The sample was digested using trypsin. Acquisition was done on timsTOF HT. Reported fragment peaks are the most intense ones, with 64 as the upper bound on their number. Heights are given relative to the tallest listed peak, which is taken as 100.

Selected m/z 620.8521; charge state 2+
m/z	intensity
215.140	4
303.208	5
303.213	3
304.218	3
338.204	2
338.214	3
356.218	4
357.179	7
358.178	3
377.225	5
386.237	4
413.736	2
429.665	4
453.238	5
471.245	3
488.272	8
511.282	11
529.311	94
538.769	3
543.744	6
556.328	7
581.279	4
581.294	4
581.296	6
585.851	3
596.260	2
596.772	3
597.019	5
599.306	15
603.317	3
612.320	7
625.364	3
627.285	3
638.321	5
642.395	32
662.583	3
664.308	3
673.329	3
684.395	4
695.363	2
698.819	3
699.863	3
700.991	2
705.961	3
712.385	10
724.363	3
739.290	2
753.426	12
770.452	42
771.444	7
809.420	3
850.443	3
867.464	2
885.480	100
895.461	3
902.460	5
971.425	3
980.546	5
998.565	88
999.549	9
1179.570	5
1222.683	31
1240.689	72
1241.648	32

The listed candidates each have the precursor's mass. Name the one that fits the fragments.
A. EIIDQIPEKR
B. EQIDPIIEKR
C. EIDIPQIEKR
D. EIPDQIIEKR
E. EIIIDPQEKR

Candidate A: EIIDQIPEKR. Tally of matched b and y ions: 11 for A, 2 for B, 5 for C, 3 for D and 5 for E.

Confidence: 99%
Fragment assignments: a2 = 215.140 | y2 = 303.213 | b3-H2O = 338.204 | b3 = 356.218 | internal-IDQ = 357.179 | b4-H2O = 453.238 | b4 = 471.245 | y4 = 529.311 | y9++ = 556.328 | b5-H2O = 581.294 | b5 = 599.306 | y5-NH3 = 625.364 | y5 = 642.395 | a6 = 684.395 | b6-NH3 = 695.363 | b6 = 712.385 | y6-NH3 = 753.426 | y6 = 770.452 | y7-H2O = 867.464 | y7 = 885.480 | y8-H2O = 980.546 | y8 = 998.565 | parent = 1240.689